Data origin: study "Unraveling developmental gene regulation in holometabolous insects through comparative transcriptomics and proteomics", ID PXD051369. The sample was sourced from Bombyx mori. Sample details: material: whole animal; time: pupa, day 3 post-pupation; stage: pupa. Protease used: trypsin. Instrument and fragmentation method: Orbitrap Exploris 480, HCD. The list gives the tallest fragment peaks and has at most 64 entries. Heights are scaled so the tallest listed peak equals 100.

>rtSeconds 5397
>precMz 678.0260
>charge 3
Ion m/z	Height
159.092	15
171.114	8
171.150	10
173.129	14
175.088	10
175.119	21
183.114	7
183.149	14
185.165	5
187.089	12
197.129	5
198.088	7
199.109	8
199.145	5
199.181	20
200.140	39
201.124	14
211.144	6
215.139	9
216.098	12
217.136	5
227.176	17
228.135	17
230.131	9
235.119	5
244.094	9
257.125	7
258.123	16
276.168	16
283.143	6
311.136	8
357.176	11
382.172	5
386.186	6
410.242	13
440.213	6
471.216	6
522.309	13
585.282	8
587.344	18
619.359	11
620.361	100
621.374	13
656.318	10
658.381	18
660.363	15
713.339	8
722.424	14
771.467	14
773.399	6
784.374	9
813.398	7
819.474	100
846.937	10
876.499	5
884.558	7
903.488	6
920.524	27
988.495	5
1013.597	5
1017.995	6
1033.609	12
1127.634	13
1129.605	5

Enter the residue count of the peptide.
A total of 19 residues.

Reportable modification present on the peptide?
No modification to report.

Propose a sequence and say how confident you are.
AWQQAAGASQLTPTVAYIR
ID confidence: 0.99

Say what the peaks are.
159.09 Imm-W | 175.12 y1 | 198.09 int(GAS-H2O) | 216.10 int(GAS) | 230.13 a2 | 258.12 b2 | 386.19 b3 | 410.24 y7++ | 522.31 y4 | 585.28 b5 | 621.37 y5 | 656.32 b6 | 660.36 y12++ | 713.34 b7 | 722.42 y6 | 784.37 b8 | 819.47 y7 | 903.49 y8-NH3 | 920.52 y8 | 1033.61 y9
Probably co-isolated: NINELIAPELTK, charge 2, m/z 677.88; its peaks: 228.14 b2 | 587.34 y5 | 658.38 y6 | 771.47 y7 | 1013.60 y9 | 1127.63 y10